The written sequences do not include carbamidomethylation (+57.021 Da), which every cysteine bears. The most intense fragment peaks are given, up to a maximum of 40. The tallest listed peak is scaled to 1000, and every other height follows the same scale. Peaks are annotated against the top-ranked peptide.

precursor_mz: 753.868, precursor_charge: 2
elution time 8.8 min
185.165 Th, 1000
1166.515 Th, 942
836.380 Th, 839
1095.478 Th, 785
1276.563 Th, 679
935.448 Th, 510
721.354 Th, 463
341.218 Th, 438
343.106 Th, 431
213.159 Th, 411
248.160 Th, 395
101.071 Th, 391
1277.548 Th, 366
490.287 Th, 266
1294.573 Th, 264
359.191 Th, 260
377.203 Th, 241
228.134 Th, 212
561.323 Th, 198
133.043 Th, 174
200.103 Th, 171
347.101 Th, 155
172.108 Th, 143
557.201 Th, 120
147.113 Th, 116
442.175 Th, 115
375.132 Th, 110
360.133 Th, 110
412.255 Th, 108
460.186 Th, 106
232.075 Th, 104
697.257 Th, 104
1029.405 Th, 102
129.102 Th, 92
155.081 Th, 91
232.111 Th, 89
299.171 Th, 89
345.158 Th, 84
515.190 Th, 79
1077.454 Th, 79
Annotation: 147.11 y1+; 248.16 y2+; 377.20 y3+; 490.29 y4+; 561.32 y5+; 721.35 y6+; 836.38 y7+; 935.45 y8+; 1095.48 y9+; 1166.52 y10+; 1294.57 y11+; 213.16 b2+; 341.22 b3+; 412.26 b4+; 129.10 y1-H2O+; 359.19 y3-H2O+; 1276.56 y11-H2O+; 1277.55 y11-NH3+; 185.17 a2+; 172.11 internal QA-CO; 200.10 internal QA; 228.13 internal VQ; 232.08 internal AC; 299.17 internal VQA; 345.16 internal CAL; 347.10 internal DCA; 360.13 internal QAC; 375.13 internal CVD; 460.19 internal DCAL; 101.07 Imm-Q; 133.04 Imm-C(cam)
Best hit: IVQACVDCALETK
Assignment confidence: 0.99
Not ruled out: nothing close
PTMs: only the fixed ones; Bonds covered: 11 of 12; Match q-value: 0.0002

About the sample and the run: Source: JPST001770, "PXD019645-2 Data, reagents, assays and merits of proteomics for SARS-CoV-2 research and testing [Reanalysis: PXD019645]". Protease for the digest: trypsin. Note that the instrument was Orbitrap Fusion Lumos.